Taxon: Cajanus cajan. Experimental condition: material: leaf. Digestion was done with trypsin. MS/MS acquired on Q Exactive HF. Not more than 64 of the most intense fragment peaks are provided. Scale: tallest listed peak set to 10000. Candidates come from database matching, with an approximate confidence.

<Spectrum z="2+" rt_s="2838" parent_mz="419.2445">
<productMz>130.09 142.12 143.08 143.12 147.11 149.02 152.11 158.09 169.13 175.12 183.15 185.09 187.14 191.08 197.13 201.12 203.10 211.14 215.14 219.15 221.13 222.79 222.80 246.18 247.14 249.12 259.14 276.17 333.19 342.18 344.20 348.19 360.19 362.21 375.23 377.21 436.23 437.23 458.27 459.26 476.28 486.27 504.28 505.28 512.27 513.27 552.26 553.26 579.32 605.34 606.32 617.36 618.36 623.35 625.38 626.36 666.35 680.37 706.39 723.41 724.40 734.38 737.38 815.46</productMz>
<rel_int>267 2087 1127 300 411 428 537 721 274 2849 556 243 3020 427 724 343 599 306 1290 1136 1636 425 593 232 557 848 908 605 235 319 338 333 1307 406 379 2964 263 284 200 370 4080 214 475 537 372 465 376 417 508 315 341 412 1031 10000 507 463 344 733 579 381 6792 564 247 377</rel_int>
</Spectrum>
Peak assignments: 158.09 (y1-NH3), 175.12 (y1), 185.09 (internal TT-H2O), 187.14 (a2), 197.13 (b2-H2O), 201.12 (internal VT), 203.10 (internal TT), 215.14 (b2), 219.15 (internal FV-CO), 221.13 (internal TF-CO), 247.14 (internal FV), 249.12 (internal TF), 259.14 (y2-NH3), 276.17 (y2), 344.20 (b3-H2O), 348.19 (internal TFV), 360.19 (y3-NH3), 362.21 (b3), 377.21 (y3), 458.27 (y4-H2O), 459.26 (y4-NH3), 476.28 (y4), 605.34 (y5-H2O), 606.32 (y5-NH3), 623.35 (y5), 706.39 (y6-H2O), 724.40 (y6)
Leading candidate: ITFVTTR
Reliability: very high, 99%
Modifications: none | Formula: C38H64N10O11 | Mass error: -1.4 ppm | Share of listed intensity explained: 71% | Bonds covered: 6 of 6 | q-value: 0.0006